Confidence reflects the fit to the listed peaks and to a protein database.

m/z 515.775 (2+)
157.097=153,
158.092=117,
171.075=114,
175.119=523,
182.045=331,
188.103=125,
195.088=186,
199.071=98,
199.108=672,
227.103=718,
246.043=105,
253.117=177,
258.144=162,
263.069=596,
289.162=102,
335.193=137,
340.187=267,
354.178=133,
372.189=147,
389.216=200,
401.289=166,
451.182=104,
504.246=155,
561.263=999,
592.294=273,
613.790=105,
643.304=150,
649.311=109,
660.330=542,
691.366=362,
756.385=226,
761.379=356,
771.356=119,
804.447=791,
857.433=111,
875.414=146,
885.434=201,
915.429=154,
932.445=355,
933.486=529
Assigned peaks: 335.193 [y3 +STK], 592.294 [y5 +EQ], 691.366 [y6 +V], 804.447 [y7 +L], 933.486 [y8 +E], 227.103 [b2 +PE], 340.187 [b3 +L], 199.108 [a2]
Interpretation: PELVEQSTK (confidence 99%)
Modifications: none
Formula: C44H75N11O17
Backbone bonds with an ion: 5 of 8
Protein: ATP synthase subunit beta (atpD, O67828)
Cleavage: one end was not made by the enzyme
Order not fixed by the main ion series: E5-Q6, S7-K9

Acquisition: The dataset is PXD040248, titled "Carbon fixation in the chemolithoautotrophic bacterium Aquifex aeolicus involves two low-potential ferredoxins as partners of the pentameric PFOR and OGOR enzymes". The sample was obtained from Aquifex aeolicus. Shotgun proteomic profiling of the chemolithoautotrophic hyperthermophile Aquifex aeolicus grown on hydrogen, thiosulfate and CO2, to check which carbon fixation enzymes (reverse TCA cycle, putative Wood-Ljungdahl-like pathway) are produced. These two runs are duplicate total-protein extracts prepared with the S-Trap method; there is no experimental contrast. Recorded for this sample: strain: VF5; material: cells; medium: SME mineral medium with thiosulfate under H2/CO2; time: late exponential phase; extract: total protein extract (5% SDS), S-Trap digestion. Proteins were digested with trypsin. Spectra from Q Exactive, fragmentation method HCD.